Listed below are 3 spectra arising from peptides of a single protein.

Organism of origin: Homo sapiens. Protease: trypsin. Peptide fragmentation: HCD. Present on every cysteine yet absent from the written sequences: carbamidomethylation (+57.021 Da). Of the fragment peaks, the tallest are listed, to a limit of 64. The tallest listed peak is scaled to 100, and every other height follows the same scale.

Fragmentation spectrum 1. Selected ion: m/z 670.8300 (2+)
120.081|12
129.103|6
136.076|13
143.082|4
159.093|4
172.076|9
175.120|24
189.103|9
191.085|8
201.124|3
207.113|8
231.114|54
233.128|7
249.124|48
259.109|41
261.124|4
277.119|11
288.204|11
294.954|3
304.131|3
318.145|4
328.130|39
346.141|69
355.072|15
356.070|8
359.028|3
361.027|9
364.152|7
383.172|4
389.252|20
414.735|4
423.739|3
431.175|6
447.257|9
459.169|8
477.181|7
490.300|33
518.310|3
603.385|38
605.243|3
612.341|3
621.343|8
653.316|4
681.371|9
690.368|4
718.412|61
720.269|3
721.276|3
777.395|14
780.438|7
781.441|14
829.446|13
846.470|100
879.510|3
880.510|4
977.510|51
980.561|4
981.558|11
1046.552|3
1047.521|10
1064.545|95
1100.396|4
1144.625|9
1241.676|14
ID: [Acetyl]-SFSMQDLTTIR, probability 0.99
Ion assignments: 120.08 = imm. F, 175.12 = y1, 249.12 = a2, 259.11 = b2-H2O, 277.12 = b2, 288.20 = y2, 346.14 = b3-H2O, 364.15 = b3, 389.25 = y3, 414.74 = y7-H2O^2, 423.74 = y7^2, 477.18 = b4-H2O, 490.30 = y4, 603.39 = y5, 605.24 = b5-H2O, 718.41 = y6, 720.27 = b6-H2O, 829.45 = y7-NH3, 846.47 = y7, 977.51 = y8, 1047.52 = y9-NH3, 1064.55 = y9

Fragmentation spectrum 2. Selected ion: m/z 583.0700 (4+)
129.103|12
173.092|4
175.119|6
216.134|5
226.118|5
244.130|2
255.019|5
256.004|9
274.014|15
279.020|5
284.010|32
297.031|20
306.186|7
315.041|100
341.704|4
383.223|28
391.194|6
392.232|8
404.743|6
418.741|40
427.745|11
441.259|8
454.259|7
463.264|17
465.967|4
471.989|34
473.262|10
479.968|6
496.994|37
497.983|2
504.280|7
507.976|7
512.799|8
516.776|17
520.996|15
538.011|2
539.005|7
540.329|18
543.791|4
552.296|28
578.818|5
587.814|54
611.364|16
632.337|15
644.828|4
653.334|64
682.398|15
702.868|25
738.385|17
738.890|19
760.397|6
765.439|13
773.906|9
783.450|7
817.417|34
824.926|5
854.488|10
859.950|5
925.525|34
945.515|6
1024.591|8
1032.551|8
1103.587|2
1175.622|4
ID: RGLNVAATAAVMAASKGQGALSER, probability 0.99
Ion assignments: 173.09 = internal AT, 175.12 = y1, 216.13 = internal SK, 244.13 = y4-NH3^2, 306.19 = b6^2, 341.70 = b7^2, 383.22 = b8-H2O^2, 391.19 = y3, 392.23 = b8^2, 418.74 = b9-H2O^2, 427.75 = b9^2, 441.26 = b4, 454.26 = b10-H2O^2, 463.26 = b10^2, 473.26 = y9^2, 504.28 = y4, 512.80 = b11^2, 516.78 = y10^2, 540.33 = b5, 552.30 = y11^2, 578.82 = precursor-NH3^4, 587.81 = y12^2, 611.36 = b6, 632.34 = y6, 644.83 = y13-NH3^2, 653.33 = y13^2, 682.40 = b7, 702.87 = y14^2, 738.39 = y15^2, 738.89 = y15^2+i, 760.40 = y7, 765.44 = b8-H2O, 773.91 = y16^2, 783.45 = b8, 817.42 = y8, 854.49 = b9, 859.95 = y18^2, 925.53 = b10, 945.52 = y9, 1024.59 = b11, 1032.55 = y10, 1103.59 = y11

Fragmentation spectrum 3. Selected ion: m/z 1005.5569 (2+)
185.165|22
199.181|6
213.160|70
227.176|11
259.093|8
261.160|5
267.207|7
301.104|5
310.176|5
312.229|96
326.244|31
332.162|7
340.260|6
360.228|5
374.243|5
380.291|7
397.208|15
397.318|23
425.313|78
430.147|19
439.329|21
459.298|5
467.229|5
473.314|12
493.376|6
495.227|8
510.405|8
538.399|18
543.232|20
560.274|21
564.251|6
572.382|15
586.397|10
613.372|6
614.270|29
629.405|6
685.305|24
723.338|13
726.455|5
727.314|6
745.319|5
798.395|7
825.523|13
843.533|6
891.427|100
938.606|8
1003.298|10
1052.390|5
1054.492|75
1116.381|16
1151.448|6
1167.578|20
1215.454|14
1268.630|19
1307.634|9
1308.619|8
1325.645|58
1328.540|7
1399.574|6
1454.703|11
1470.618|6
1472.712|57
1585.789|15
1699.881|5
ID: LVVLIFGTLYPAYYSYK, probability 0.99
Ion assignments: 185.17 = a2, 199.18 = internal LI-CO, 213.16 = b2, 227.18 = internal LI, 261.16 = internal IF, 310.18 = y2, 312.23 = b3, 326.24 = internal VLI, 332.16 = internal YPA, 374.24 = internal LIF, 397.21 = y3, 397.32 = a4, 425.31 = b4, 473.31 = internal VLIF, 495.23 = internal YPAY, 510.41 = a5, 538.40 = b5, 560.27 = y4, 723.34 = y5, 745.32 = internal PAYYSY, 825.52 = b8-H2O, 843.53 = b8, 891.43 = y7, 938.61 = b9-H2O, 1054.49 = y8, 1167.58 = y9, 1268.63 = y10, 1307.63 = y11-H2O, 1308.62 = y11-NH3, 1325.65 = y11, 1454.70 = y12-H2O, 1472.71 = y12, 1585.79 = y13

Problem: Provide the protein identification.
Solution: Receptor expression-enhancing protein 1 (REEP1, Q9H902).

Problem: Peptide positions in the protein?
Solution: LVVLIFGTLYPAYYSYK (9-25), RGLNVAATAAVMAASKGQGALSER (124-147), SFSMQDLTTIR (150-160).

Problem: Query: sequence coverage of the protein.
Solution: Of 201 residues, they cover 52 (26%).